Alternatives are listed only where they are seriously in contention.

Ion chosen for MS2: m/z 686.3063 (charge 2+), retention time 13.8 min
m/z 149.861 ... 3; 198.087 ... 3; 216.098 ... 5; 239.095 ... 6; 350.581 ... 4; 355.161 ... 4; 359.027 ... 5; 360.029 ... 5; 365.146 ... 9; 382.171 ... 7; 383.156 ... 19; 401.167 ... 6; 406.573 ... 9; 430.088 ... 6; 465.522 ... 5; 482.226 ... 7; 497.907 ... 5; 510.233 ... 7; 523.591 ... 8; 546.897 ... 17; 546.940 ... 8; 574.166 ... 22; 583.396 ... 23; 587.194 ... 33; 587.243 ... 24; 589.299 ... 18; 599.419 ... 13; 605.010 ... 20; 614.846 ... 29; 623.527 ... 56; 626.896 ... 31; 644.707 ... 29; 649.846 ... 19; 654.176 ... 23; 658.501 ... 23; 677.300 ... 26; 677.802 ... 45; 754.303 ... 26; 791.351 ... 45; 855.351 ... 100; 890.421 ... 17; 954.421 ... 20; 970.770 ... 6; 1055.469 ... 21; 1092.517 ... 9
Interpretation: QSTTVTDESM[Oxidation]TR, probability 99%
PTMs: oxidation on M10
Precursor error: -0.2 ppm
Bonds covered: 6 of 11
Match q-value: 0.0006
Precursor neutral mass: 1370.598 Da
Peak assignments:
mz,ion
510.23,y4
754.30,y6
855.35,y7
954.42,y8
1055.47,y9
216.10,b2
791.35,y7-CH4SO
890.42,y8-CH4SO
1092.52,y10-CH4SO
198.09,b2-H2O
401.17,b4-NH3
677.30,precursor-H2O++

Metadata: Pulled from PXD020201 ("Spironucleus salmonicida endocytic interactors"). Source species: Spironucleus salmonicida. The sample: extract: native anti-HA co-immunoprecipitation eluate. Protease for the digest: trypsin. What were the spectra measured on? Orbitrap Fusion Lumos.